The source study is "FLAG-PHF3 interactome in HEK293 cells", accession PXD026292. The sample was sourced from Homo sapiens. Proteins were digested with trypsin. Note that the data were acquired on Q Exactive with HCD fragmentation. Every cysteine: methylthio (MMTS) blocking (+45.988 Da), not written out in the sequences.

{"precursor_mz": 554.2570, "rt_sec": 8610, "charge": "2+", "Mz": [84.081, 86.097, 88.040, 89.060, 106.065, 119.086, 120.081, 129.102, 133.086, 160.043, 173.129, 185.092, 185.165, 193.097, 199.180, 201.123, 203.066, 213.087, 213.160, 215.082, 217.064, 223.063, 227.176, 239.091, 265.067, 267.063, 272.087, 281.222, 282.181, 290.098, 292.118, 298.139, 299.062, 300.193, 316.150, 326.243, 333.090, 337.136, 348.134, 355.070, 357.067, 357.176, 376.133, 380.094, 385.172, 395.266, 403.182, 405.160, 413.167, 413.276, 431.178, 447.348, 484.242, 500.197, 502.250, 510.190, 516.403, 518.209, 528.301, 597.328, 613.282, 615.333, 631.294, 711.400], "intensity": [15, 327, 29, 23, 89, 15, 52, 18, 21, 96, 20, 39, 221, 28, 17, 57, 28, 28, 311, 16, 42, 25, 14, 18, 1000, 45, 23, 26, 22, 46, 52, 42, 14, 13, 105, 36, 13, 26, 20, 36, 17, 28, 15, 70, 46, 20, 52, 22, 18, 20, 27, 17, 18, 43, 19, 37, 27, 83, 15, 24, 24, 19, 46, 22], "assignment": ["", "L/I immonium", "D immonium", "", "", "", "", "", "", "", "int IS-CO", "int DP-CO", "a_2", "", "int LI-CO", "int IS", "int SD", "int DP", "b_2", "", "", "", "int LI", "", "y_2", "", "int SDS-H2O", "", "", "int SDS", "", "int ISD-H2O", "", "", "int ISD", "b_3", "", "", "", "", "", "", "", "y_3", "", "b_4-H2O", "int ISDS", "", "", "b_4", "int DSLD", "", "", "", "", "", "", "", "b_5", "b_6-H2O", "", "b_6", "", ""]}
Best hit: VLISDSLDPC [99%]
Mods: only the fixed ones | Chemical formula: C46H78N10O17S2 | Calculated mass: 1106.4988 Da | Intensity explained: 68% | Bond coverage: 7 of 9 | Taxon: Homo sapiens | Measured neutral mass: 1106.499 Da | Order not fixed by the main ion series: V1-L2, P9-C10